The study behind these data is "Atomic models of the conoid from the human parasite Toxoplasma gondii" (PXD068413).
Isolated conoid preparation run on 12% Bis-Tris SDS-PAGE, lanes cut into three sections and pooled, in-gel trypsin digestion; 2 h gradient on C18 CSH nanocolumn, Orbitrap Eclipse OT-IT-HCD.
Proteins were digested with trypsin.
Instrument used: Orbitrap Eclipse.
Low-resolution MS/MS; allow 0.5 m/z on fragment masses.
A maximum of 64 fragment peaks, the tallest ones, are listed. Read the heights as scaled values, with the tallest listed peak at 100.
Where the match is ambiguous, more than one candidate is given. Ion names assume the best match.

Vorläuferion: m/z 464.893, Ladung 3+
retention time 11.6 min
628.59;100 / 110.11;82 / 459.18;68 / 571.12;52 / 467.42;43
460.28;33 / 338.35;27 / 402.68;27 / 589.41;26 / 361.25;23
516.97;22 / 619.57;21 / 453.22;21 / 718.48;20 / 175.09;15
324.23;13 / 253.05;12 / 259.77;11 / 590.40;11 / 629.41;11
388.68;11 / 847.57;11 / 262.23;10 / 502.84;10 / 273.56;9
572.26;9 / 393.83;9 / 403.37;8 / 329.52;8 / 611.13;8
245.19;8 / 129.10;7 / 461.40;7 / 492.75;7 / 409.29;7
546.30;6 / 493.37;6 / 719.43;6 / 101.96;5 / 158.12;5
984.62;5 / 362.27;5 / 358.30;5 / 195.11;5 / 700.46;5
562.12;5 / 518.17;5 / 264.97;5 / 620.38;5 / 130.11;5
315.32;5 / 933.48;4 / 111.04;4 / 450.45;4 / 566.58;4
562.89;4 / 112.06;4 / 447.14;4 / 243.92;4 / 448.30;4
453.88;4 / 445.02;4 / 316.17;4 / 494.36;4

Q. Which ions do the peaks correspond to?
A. {"175.09": "y1", "262.23": "y2", "361.25": "y3", "589.41": "y5", "718.48": "y6", "847.57": "y7", "984.62": "y8", "492.75": "y8 2+", "571.12": "y9 2+", "628.59": "y10 2+", "253.05": "b2", "409.29": "b3", "546.30": "b4", "273.56": "b4 2+", "338.35": "b5 2+", "402.68": "b6 2+", "933.48": "b7", "467.42": "b7 2+", "516.97": "b8 2+", "566.58": "b9 2+", "158.12": "y1-NH3", "245.19": "y2-NH3", "700.46": "y6-H2O", "619.57": "y10-H2O 2+", "393.83": "b6-H2O 2+", "459.18": "precursor-H2O 3+", "110.11": "imm. H", "362.27": "y3 iso1", "590.40": "y5 iso1", "719.43": "y6 iso1"}

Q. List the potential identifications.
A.
* HDRHEEEVVSR | 0.99

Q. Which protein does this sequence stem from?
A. Succinate dehydrogenase [ubiquinone] iron-sulfur subunit, mitochondrial (TGME49_215280, A0A125YH79), residues 139 to 149.

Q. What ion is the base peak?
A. What appears at m/z 628.59 is y10 2+, namely the last 10 residues (DRHEEEVVSR), charge 2+.

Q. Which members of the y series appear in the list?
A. y1, y2, y3, y5, y6, y7, y8, y9 and y10.